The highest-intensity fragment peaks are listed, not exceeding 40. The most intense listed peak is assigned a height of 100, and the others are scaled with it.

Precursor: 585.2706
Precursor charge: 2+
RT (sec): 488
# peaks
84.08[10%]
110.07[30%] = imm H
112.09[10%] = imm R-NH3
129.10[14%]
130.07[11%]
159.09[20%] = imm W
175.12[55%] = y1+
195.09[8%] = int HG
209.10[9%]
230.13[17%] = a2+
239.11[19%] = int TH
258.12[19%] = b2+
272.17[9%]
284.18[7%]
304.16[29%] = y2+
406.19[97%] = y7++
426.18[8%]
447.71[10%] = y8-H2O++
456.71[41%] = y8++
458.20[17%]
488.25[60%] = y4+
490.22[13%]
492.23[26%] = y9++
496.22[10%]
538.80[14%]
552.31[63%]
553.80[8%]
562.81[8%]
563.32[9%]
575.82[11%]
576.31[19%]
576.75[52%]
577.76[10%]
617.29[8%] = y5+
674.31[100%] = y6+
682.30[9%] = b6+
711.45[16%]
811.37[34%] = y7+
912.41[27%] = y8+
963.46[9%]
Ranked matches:
* WATHGEPSER (0.99)
Molecular formula: C50H72N16O17; Backbone bonds with an ion: 8 of 9; Order taken from the database: P7-S8

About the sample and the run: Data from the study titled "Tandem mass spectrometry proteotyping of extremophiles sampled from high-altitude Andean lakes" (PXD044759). Environmental isolates cultivated from high-altitude Andean lakes were identified by tandem mass spectrometry proteotyping and compared with 16S rRNA gene sequencing. This dataset holds the shotgun proteome of isolate SS13, a potential new genus related to Chromatiaceae/Alteromonadaceae, searched against a Rheinheimera pan-proteome and its own genome-derived database. Sample conditions: organism: unclassified Chromatiaceae bacterium; strain: isolate SS13; material: cells. Digestion protease: trypsin. The instrument was Q Exactive HF.